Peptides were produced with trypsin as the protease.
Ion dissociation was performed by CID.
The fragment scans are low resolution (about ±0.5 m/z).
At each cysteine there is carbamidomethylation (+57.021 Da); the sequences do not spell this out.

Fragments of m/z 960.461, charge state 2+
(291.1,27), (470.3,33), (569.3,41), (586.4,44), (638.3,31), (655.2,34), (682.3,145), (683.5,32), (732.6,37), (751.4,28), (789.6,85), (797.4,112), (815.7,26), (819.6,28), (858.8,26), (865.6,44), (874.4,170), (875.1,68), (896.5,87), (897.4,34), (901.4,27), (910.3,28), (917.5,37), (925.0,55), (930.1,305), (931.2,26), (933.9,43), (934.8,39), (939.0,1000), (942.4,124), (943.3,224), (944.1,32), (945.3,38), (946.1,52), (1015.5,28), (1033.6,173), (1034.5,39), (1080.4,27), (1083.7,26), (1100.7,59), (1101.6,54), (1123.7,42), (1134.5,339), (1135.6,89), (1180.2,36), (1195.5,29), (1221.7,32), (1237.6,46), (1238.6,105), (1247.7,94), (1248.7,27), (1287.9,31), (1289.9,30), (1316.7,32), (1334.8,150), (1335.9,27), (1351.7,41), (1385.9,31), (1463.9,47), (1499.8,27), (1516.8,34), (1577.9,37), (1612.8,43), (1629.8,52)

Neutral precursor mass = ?
1918.907 Da, which is the difference m/z − 1.00728 multiplied by 2.

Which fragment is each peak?
y3 291.1 | b5-NH3 569.3 | b5 586.4 | y6 682.3 | y6 iso1 683.5 | y13++ 732.6 | y14++ 789.6 | y7 797.4 | y16++ 874.4 | y8 896.5 | y8 iso1 897.4 | y9 1033.6 | y9 iso1 1034.5 | b10 1123.7 | y10 1134.5 | y10 iso1 1135.6 | b11-NH3 1221.7 | b11 1238.6 | y11 1247.7 | y11 iso1 1248.7 | y12-H2O 1316.7 | y12 1334.8 | y12 iso1 1335.9 | b12 1385.9 | y13 1463.9 | b13-NH3 1499.8 | b13 1516.8 | y14 1577.9 | b14-NH3 1612.8 | b14 1629.8

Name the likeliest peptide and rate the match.
(carb)-EGLNESITHVDFMIGSK, 0.85

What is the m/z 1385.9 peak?
The peak at m/z 1385.9 is b12: the first 12 residues (EGLNESITHVDF), charge 1+.

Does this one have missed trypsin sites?
Missed cleavages: none.

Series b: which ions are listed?
b5, b10, b11, b12, b13 and b14.